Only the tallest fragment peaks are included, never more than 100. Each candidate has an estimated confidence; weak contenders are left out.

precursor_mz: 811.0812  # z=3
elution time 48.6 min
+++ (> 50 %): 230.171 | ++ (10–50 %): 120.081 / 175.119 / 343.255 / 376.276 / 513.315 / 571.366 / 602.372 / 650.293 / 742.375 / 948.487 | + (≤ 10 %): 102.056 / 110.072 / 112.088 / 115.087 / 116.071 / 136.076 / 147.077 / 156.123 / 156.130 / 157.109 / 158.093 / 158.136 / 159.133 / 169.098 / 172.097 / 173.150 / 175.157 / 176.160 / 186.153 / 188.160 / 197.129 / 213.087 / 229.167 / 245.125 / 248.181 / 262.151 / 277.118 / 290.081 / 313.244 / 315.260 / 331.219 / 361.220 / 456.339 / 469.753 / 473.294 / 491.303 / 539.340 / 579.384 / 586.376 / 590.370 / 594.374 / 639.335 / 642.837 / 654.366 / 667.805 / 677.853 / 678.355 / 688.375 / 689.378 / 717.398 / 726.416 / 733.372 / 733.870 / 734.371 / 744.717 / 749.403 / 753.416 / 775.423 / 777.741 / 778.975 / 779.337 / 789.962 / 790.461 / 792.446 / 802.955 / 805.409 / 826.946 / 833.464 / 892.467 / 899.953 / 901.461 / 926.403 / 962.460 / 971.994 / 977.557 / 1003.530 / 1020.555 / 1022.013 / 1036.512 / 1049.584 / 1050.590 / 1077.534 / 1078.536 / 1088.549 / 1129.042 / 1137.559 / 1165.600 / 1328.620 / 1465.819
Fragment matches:
mz,ion
230.17,tag ion
120.08,imm. F
175.12,y1
948.49,b5
742.38,y10²⁺
650.29,y5
361.22,y3
158.09,y1-NH3
678.36,y9²⁺ 13C
926.40,y7
677.85,y9²⁺
753.42,b8²⁺
112.09,imm. R-NH3
102.06,imm. E
245.13,y2-NH3
805.41,precursor-NH3³⁺
833.46,b4
826.95,b9²⁺
1078.54,b6 13C
779.34,y6
1077.53,b6
734.37,y10-H2O²⁺ 13C2
262.15,y2
733.87,y10-H2O²⁺ 13C
733.37,y10-H2O²⁺
157.11,y1-H2O
Suggested sequence: [TMT6plex]-VFEK[Succinyl]DEAK[TMT6plex]FEC[Carbamidomethyl]EVSR
Confidence: very likely, 85%
PTMs: a TMT 6/10/11-plex tag on the N-terminus, succinylation on K4, a TMT 6/10/11-plex tag on K8 and carbamidomethylation on C11 | Molecular formula: C101[13C]8H169N23[15N]2O35S | Calculated monoisotopic mass: 2430.2143 Da | Error: +3.1 ppm | Bonds covered: 9 of 14 | Source protein: Titin (Ttn, A2ASS6) | Location: 13640-13654 | Species: Mus musculus

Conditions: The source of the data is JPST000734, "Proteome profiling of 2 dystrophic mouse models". Taxonomy: Mus musculus. Conditions of this sample: strain: C57BL/6 background; material: tibialis anterior muscle; health: mixed: healthy and Duchenne muscular dystrophy models; time: 16 weeks of age; multiplexed genotypes: wild type, mdx, mdx52 (3 mice each); fraction: IEF fraction 29. Digestion protease: trypsin. The mass spectrometer used was Q Exactive, with HCD as the fragmentation method.